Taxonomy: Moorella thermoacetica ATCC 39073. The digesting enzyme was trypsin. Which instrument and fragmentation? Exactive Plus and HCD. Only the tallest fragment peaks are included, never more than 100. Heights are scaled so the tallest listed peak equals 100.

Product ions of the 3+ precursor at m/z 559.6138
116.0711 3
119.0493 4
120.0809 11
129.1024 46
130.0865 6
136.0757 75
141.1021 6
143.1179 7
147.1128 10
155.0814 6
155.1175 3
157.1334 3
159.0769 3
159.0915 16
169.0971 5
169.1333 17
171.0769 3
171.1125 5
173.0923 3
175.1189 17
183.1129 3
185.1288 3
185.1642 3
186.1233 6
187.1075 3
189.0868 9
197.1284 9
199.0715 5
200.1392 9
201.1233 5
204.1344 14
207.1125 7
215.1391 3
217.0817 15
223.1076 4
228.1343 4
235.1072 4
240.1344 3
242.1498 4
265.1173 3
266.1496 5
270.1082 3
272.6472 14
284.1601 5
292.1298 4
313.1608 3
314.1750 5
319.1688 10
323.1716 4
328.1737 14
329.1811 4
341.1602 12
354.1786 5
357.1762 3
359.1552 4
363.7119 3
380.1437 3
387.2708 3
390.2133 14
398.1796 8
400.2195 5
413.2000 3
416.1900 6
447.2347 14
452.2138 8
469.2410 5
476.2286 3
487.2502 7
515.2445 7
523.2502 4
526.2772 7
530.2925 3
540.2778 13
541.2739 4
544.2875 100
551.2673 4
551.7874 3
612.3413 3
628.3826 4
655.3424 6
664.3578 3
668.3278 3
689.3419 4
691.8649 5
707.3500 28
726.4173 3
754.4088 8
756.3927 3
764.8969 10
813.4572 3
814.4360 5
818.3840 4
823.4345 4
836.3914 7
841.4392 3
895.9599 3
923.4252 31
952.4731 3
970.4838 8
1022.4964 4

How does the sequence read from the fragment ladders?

With a charge of 3+, the precursor at m/z 559.6138 amounts to 1675.820 Da as a neutral molecule.

Stepping through the y ions from the C-terminus, beginning from water plus a proton (19.018):
y1 147.1128: +128.0950 = K
y2 204.1344: +57.0216 = G
y3 390.2133: +186.0789 = W
y4 447.2347: +57.0214 = G
y5 544.2875: +97.0528 = P
y6 707.3500: +163.0625 = Y
y7 836.3914: +129.0414 = E
y8 923.4252: +87.0338 = S
y9 1022.4964: +99.0712 = V
Step from the last y ion to MH+: 654.33 = an unassigned stretch

Reading from the N-terminal end, the b series starts at a proton (1.007):
b2 200.1392: +199.1319 = a gap that could be A + K
b3 329.1811: +129.0419 = E
b4 400.2195: +71.0384 = A
b5 487.2502: +87.0307 = S
b7 655.3424: +168.0922 = a gap that could be A + P
b8 754.4088: +99.0664 = V
b9 841.4392: +87.0304 = S
b10 970.4838: +129.0446 = E

Putting the steps together: [gap 199.1319]EAS[gap 168.0922]VSEYPGWGK. This is not a full sequence.

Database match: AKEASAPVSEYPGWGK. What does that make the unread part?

199.1319 Da is AK, whose residues add up to 199.132.
168.0922 Da is AP, whose residues add up to 168.090.
Calculated mass 1675.821 Da; observed 1675.820 Da.

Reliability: confident, 99%
Assigned peaks: y1-H2O 129.1024 | y1-NH3 130.0865 | immonium Y 136.0757 | int. AP-CO 141.1021 | y1 147.1128 | int. PG 155.0814 | int. AS 159.0769 | immonium W 159.0915 | int. AP 169.0971 | int. PV-CO 169.1333 | b2-NH3 183.1129 | y2-H2O 186.1233 | y2-NH3 187.1075 | int. SE-CO 189.0868 | int. PV 197.1284 | int. SE-H2O 199.0715 | b2 200.1392 | y2 204.1344 | int. SE 217.0817 | int. PVS-H2O 266.1496 | y5^2+ 272.6472 | int. PVS 284.1601 | b7-H2O^2+ 319.1688 | b7^2+ 328.1737 | b3 329.1811 | int. PGW 341.1602 | y6^2+ 354.1786 | int. EASA 359.1552 | int. SEY 380.1437 | y3 390.2133 | int. PGWG 398.1796 | b4 400.2195 | int. PVSE 413.2000 | y4 447.2347 | b5-H2O 469.2410 | b5 487.2502 | b6-H2O 540.2778 | y5 544.2875 | y10-H2O^2+ 551.2673 | b7 655.3424 | y6 707.3500 | a8 726.4173 | b8 754.4088 | y7-H2O 818.3840 | b9-H2O 823.4345 | y7 836.3914 | b9 841.4392 | y8 923.4252 | b10-H2O 952.4731 | b10 970.4838 | y9 1022.4964